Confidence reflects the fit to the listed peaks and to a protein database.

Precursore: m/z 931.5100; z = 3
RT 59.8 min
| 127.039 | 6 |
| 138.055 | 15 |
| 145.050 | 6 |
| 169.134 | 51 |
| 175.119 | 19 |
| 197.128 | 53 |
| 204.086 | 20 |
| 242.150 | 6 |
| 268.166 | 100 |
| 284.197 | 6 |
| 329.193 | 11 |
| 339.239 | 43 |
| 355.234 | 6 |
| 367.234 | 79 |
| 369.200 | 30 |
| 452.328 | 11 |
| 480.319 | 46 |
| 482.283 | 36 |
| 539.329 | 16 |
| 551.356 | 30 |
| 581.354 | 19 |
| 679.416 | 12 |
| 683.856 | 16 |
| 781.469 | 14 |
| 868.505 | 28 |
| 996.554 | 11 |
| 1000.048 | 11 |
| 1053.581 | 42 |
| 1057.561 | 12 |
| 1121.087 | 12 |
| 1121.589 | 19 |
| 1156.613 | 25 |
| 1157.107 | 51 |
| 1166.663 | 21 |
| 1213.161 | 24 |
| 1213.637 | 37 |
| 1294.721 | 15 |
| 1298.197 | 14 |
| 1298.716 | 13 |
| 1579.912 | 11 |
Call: PVAVLAQDTSMVTALQLGQSSLVLGHR picked at isotope +1 90%
Modifications: none; Calculated monoisotopic mass: 2790.5062 Da; Bond coverage: 17 of 26; Protein match: Nuclear pore membrane glycoprotein 210 (NUP210, Q8TEM1); Residues: 299-325; Precursor neutral mass: 2791.508 Da (M+1 peak); Residues the ladder does not order: P1-V2, D8-V12, T13-L15, S21-L22, G25-H26
Peak labels:
| m/z | ion |
|---|---|
| 169.134 | a2 |
| 175.119 | y1 |
| 197.128 | b2 |
| 242.150 | internal LQ |
| 268.166 | b3 |
| 284.197 | internal AVL |
| 339.239 | a4 |
| 355.234 | internal LQL |
| 367.234 | b4 |
| 369.200 | y3 |
| 480.319 | b5 |
| 482.283 | y4 |
| 551.356 | b6 |
| 581.354 | y5 |
| 679.416 | b7 |
| 781.469 | y7 |
| 868.505 | y8 |
| 996.554 | y9 |
| 1053.581 | y10 |
| 1121.087 | y21++ |
| 1121.589 | y21++ 13C |
| 1156.613 | y22++ |
| 1157.107 | y22++ 13C |
| 1166.663 | y11 |
| 1213.161 | y23++ |
| 1294.721 | y12 |
| 1298.197 | y25++ |
| 1579.912 | y15 |

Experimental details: The sample comes from Homo sapiens. The digesting enzyme was trypsin. Fragmented by HCD.